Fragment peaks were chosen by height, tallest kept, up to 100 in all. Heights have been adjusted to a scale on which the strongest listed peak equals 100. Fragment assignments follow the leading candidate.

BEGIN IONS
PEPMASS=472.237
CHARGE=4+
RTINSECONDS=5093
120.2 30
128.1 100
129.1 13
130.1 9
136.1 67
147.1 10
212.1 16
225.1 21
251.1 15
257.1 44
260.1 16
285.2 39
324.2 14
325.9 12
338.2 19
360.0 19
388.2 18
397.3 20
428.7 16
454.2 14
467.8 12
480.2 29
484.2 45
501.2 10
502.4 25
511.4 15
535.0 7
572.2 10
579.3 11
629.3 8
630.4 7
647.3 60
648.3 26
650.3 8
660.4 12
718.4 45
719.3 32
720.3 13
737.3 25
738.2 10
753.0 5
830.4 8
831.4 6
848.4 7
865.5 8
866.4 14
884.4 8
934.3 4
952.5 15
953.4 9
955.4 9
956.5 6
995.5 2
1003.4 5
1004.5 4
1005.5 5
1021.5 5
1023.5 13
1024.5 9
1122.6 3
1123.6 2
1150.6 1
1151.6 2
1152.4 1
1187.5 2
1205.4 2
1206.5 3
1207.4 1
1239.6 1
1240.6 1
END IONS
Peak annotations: 128.1 is a1, 136.1 is imm(Y), 647.3 is y5, 484.2 is y4, 718.4 is y6, 257.1 is a2, 285.2 is b2, 648.3 is y5 isotope, 502.4 is b9-H2O++ or y13+++, 397.3 is y3, 360.0 is y6++, 260.1 is y2, 511.4 is b9++, 952.5 is y8, 324.2 is y5++, 1023.5 is y9, 147.1 is y1, 953.4 is y8 isotope, 1024.5 is y9 isotope, 629.3 is y5-H2O, 865.5 is y7, 848.4 is y7-NH3, 1003.4 is b9-H2O, 753.0 is y13++, 1021.5 is b9, 1005.5 is y9-H2O, 1122.6 is y10, 1123.6 is y10 isotope, 1150.6 is b10-H2O, 1239.6 is b11, 1240.6 is b11 isotope
Proposed sequence: [Acetyl]-IEPNMHVASFAYSHIK
Match confidence: 0.75
Next best: none of these, 0.25
Precursor neutral mass: 1884.919 Da

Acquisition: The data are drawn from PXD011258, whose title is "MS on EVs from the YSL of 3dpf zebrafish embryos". Sample: Danio rerio. Digestion protease: trypsin. Acquisition: HCD on LTQ Orbitrap. Fragment tolerance: 0.5 m/z.